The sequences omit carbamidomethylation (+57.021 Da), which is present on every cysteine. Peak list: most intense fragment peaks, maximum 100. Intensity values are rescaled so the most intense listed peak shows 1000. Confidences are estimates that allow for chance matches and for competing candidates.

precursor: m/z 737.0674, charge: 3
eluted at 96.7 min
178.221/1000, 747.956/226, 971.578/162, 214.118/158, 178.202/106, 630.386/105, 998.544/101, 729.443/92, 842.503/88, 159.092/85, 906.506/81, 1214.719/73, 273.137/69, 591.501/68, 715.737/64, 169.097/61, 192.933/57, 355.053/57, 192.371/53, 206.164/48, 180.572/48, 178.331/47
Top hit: VNWAEDPALK[GG]EIVLQLEK (90%)
Calculated mass: 2208.1790 Da
Explained intensity: 33%
Backbone bonds with an ion: 5 of 17
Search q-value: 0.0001
Source protein: Centromere protein H (CENPH, Q9H3R5)
Position in protein: 225-242
Measured neutral mass: 2208.180 Da
Matched peaks:
mz,ion
159.092,imm(W)
214.118,b2
630.386,y5
729.443,y6
747.956,y12²⁺
971.578,y8
998.544,y16²⁺

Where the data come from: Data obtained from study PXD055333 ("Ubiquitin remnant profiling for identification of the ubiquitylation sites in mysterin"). The sample was obtained from Homo sapiens. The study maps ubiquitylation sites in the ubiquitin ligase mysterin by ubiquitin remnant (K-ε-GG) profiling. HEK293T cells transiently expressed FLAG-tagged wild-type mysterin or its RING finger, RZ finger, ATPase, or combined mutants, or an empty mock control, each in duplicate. Conditions of this sample: strain: HEK293T; material: cells; genotype: mysterin RZ finger mutant (H4509A) overexpression; extract: K-ε-GG ubiquitin remnant peptide enrichment. Digestion: trypsin. Precursors were fragmented using HCD; instrument: Orbitrap Fusion Lumos.